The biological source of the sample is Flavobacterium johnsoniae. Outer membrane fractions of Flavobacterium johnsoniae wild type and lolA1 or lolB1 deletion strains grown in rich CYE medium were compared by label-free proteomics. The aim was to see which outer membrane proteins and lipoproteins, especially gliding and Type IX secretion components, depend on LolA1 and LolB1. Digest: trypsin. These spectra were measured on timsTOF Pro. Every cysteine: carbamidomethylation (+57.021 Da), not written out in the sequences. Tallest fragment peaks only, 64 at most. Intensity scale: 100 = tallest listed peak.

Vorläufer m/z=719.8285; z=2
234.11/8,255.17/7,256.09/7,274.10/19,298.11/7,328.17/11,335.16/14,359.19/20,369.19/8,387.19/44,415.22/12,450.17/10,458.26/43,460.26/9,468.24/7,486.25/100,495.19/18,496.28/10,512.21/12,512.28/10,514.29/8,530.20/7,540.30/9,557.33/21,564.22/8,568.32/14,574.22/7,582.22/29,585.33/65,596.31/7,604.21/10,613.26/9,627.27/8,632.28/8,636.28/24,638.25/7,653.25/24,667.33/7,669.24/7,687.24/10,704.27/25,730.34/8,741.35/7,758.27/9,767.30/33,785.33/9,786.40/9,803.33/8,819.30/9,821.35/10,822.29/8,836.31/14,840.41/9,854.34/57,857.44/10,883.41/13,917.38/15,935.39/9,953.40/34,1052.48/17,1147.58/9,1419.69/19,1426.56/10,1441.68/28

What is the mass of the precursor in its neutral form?
M = (m/z − 1.00728) × 2 = 1437.642 Da.

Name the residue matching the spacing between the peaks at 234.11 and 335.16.
The residue mass of threonine (T) is 101.05, which matches the gap of 101.05.

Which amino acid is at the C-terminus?
Asparagine, N.

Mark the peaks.
234.11 = y2 | 256.09 = b3-H2O | 274.10 = b3 | 335.16 = y3 | 359.19 = a4 | 387.19 = b4 | 415.22 = internal SDLV | 450.17 = internal SCTT | 458.26 = a5 | 468.24 = b5-H2O | 486.25 = b5 | 495.19 = y4 | 557.33 = a6 | 564.22 = y5-H2O | 582.22 = y5 | 585.33 = b6 | 653.25 = y6 | 767.30 = y7 | 786.40 = b8 | 836.31 = y8-H2O | 840.41 = b9-NH3 | 854.34 = y8 | 857.44 = b9 | 935.39 = y9-H2O | 953.40 = y9 | 1052.48 = y10

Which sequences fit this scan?
ASDLVVSNASCTTN - 99%

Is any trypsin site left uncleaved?
No, none.